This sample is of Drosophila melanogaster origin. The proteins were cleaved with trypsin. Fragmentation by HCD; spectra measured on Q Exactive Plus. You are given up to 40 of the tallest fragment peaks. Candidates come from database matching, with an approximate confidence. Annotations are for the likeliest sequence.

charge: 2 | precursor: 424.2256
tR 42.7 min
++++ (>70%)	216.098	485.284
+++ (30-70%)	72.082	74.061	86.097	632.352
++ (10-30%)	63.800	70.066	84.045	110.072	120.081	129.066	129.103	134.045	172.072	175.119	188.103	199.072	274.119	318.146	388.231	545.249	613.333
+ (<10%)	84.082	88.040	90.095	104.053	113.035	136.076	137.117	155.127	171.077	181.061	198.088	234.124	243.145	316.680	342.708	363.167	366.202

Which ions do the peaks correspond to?
175.119 y1, 388.231 y3, 485.284 y4, 243.145 y4++, 632.352 y5, 316.680 y5++, 216.098 b2, 363.167 b3, 198.088 b2-H2O, 199.072 b2-NH3, 74.061 a1, 188.103 a2, 70.066 immonium P, 72.082 immonium V, 120.081 immonium F

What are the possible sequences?
#1 TNFPNVR 95%

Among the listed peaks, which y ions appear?
y1, y3, y4 and y5.

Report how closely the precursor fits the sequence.
Calc. m/z 424.2247, error +2.2 ppm.